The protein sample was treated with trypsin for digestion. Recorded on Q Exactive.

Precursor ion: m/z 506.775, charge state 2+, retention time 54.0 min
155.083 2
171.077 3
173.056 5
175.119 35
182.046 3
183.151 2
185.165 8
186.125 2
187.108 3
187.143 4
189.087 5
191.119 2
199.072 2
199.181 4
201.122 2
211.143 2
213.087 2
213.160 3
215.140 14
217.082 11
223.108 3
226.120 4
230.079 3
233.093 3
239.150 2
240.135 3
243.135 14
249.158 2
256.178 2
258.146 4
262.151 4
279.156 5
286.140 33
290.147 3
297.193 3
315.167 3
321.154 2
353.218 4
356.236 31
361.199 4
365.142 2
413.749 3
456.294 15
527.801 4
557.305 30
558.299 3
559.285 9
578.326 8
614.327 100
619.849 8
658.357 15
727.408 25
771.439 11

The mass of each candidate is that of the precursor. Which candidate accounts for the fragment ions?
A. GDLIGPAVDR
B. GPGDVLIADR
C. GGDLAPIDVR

Answer: A

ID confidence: almost certain, 99%
Peak annotations: y1+ at 175.119 | y2+ at 290.147 | y5+ at 557.305 | y5++ at 279.156 | y6+ at 614.327 | y7+ at 727.408 | b2+ at 173.056 | b3+ at 286.140 | a3+ at 258.146 | int GP at 155.083 | int GPA at 226.120